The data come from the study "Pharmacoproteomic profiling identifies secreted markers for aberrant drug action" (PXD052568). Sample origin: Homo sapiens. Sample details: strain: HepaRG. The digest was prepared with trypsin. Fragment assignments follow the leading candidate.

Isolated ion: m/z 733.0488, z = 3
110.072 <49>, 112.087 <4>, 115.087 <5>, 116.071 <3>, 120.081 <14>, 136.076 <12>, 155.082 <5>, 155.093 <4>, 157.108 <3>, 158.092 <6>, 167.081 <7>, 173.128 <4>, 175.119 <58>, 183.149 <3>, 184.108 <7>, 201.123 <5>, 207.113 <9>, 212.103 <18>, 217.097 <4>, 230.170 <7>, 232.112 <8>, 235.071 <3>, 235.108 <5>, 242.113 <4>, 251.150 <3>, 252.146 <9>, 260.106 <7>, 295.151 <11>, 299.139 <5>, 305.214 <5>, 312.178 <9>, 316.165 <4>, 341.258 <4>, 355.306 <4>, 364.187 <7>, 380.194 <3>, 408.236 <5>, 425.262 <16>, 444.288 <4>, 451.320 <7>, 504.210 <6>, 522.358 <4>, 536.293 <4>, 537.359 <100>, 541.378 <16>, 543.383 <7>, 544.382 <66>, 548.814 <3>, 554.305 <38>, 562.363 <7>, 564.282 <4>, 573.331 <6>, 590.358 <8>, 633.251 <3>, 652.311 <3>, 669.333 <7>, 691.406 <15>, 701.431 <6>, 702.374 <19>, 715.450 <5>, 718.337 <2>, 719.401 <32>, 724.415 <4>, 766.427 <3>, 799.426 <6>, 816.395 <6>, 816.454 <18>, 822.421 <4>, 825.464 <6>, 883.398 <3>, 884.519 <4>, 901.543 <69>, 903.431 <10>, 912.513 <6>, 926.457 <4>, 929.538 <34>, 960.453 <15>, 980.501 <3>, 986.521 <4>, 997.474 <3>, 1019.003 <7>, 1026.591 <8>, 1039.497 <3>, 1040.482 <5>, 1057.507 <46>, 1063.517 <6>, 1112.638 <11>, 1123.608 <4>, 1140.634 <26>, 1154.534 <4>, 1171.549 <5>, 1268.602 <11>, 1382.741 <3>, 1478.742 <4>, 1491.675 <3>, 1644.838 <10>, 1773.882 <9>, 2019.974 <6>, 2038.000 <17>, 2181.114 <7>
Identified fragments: 175.119 -> y1 +R, 312.178 -> y2 +H, 425.262 -> y3 +L, 554.305 -> y4 +E, 669.333 -> y5 +D, 816.395 -> y6 +F, 903.431 -> y7 +S, 960.453 -> y8 +G, 1057.507 -> y9 +P, 1171.549 -> y10 +N, 1268.602 -> y11 +P, 1478.742 -> y13 +PL, 590.358 -> b2 +(+304.21)-RE, 719.401 -> b3 +E, 816.454 -> b4 +P, 929.538 -> b5 +L, 1026.591 -> b6 +P, 1140.634 -> b7 +N, 822.421 -> b12^2, 157.108 -> y1-H2O, 158.092 -> y1-NH3, 295.151 -> y2-NH3, 408.236 -> y3-NH3, 536.293 -> y4-H2O, 652.311 -> y5-NH3, 1039.497 -> y9-H2O, 1040.482 -> y9-NH3, 1154.534 -> y10-NH3, 573.331 -> b2-NH3, 702.374 -> b3-NH3, 799.426 -> b4-NH3, 912.513 -> b5-NH3, 1123.608 -> b7-NH3, 562.363 -> a2, 691.406 -> a3, 901.543 -> a5, 1112.638 -> a7, 155.082 -> internal PG, 184.108 -> internal PN-CO, 207.113 -> internal SF-CO, 212.103 -> internal PN, 217.097 -> internal SF-H2O, 235.108 -> internal SF, 242.113 -> internal PGS, 251.150 -> internal LH, 380.194 -> internal ELH, 504.210 -> internal PGSFD, 633.251 -> internal PGSFDE, 110.072 -> immonium H, 112.087 -> immonium R-NH3, 120.081 -> immonium F, 305.214 -> tag ion
Sequence: (+304.21)-REEPLPNPGSFDELHR
Estimated confidence: 0.99
Other candidates: -
Mods: a TMTpro tag on the N-terminus; Calculated monoisotopic mass: 2196.1248 Da; Precursor mass error: -0.1 ppm; Explained intensity: 62%; Source protein: Mitochondrial import receptor subunit TOM40B (TOMM40L, Q969M1); Residues: 20-35; Observed mass: 2196.125 Da